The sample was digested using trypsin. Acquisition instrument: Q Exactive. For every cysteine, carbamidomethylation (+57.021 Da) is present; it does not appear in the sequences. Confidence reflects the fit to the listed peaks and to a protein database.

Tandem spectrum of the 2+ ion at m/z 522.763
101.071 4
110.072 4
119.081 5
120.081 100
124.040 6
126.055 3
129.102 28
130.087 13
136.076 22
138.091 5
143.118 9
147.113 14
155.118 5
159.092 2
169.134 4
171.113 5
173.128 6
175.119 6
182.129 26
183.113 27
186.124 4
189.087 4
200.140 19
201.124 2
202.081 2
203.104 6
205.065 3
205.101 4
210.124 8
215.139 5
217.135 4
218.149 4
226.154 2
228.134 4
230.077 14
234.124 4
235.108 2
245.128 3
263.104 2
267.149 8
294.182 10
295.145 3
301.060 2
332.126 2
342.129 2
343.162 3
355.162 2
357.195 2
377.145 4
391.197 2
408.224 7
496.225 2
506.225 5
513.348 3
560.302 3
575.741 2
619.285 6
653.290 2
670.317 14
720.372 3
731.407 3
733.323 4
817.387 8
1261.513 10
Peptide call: QVFFDNFK 0.99
Monoisotopic mass: 1043.5076 Da | Backbone bonds with an ion: 5 of 7 | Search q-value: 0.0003 | Stretches of unproven order: Q1-V2, F4-D5
Marked peaks:
101.071 4 a1
110.072 4 ?
119.081 5 ?
120.081 100 imm. F
124.040 6 ?
126.055 3 ?
129.102 28 y1-H2O
130.087 13 y1-NH3
136.076 22 ?
138.091 5 ?
143.118 9 ?
147.113 14 y1
155.118 5 ?
159.092 2 ?
169.134 4 ?
171.113 5 ?
173.128 6 ?
175.119 6 ?
182.129 26 ?
183.113 27 ?
186.124 4 ?
189.087 4 ?
200.140 19 a2
201.124 2 ?
202.081 2 int DN-CO
203.104 6 ?
205.065 3 ?
205.101 4 ?
210.124 8 b2-H2O
215.139 5 ?
217.135 4 ?
218.149 4 ?
226.154 2 ?
228.134 4 b2
230.077 14 int DN
234.124 4 ?
235.108 2 int FD-CO
245.128 3 ?
263.104 2 int FD
267.149 8 int FF-CO
294.182 10 y2
295.145 3 int FF
301.060 2 ?
332.126 2 ?
342.129 2 ?
343.162 3 ?
355.162 2 ?
357.195 2 b3-H2O
377.145 4 int FDN
391.197 2 y3-NH3
408.224 7 y3
496.225 2 ?
506.225 5 y4-NH3
513.348 3 ?
560.302 3 ?
575.741 2 ?
619.285 6 b5-H2O
653.290 2 y5-NH3
670.317 14 y5
720.372 3 ?
731.407 3 ?
733.323 4 b6-H2O
817.387 8 y6
1261.513 10 ?